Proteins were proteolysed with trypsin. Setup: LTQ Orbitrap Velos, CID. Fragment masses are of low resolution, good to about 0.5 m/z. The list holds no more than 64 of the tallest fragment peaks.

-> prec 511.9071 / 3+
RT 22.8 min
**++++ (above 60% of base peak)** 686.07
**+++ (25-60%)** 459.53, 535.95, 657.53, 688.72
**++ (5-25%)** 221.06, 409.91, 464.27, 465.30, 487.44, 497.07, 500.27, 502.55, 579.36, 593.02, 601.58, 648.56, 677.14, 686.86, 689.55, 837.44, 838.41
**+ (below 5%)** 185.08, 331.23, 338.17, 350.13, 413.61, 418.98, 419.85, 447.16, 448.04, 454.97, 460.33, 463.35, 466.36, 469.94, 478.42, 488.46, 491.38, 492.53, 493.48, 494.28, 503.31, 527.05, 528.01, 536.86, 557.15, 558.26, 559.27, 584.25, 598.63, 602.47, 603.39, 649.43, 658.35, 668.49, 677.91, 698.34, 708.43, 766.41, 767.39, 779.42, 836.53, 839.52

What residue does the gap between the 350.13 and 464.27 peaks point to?
The difference is 114.14, which corresponds to asparagine (N), residue mass 114.04.

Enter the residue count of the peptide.
The peptide has 13 residues.

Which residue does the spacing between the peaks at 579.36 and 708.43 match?
A residue mass of 129.04, that of glutamate (E), matches the observed gap of 129.07.

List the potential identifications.
YGENPHQEAGLYR
Confidence: 0.99

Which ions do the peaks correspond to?
b2 at 221.06, y2 at 338.17, b3 at 350.13, b4 at 464.27, y8 2+ at 487.44, y9 2+ at 535.95, y5 at 579.36, y10 2+ at 593.02, y11-H2O 2+ at 648.56, y11 2+ at 657.53, y12 2+ at 686.07, b6 at 698.34, y6 at 708.43, y7 at 836.53

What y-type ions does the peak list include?
y2, y5, y6, y7, y8, y9, y10, y11 and y12.

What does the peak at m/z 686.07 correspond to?
The signal at m/z 686.07 is annotated y12 2+: the last 12 residues (GENPHQEAGLYR), charge 2+.